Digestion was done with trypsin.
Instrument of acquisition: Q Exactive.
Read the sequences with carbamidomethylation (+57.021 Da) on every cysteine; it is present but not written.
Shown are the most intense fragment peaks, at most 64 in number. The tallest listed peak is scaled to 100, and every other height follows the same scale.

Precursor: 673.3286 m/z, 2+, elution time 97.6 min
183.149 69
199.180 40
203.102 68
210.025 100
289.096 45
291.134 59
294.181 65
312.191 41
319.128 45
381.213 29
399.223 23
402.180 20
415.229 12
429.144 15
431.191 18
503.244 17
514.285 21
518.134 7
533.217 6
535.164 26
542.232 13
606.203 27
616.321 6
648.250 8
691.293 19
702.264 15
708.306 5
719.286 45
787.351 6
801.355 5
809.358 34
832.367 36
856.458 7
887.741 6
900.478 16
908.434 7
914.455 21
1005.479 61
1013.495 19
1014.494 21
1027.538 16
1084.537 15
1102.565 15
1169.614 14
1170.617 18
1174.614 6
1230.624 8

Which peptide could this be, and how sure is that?
ICQMDAIPITSP
P(correct): 99%

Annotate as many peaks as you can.
| m/z | ion |
|---|---|
| 203.102 | y2 |
| 294.181 | int. PIT-H2O |
| 312.191 | int. PIT |
| 399.223 | y4-H2O |
| 402.180 | b3 |
| 514.285 | y5 |
| 533.217 | b4 |
| 535.164 | int. CQMD |
| 648.250 | b5 |
| 691.293 | a6 |
| 702.264 | b6-NH3 |
| 719.286 | b6 |
| 832.367 | b7 |
Further peaks fit a co-eluting peptide: LLLPVTCEFPR, 2+, precursor 672.87. Ions: y6 809.358, y7 908.434, y8 1005.479, b10 1170.617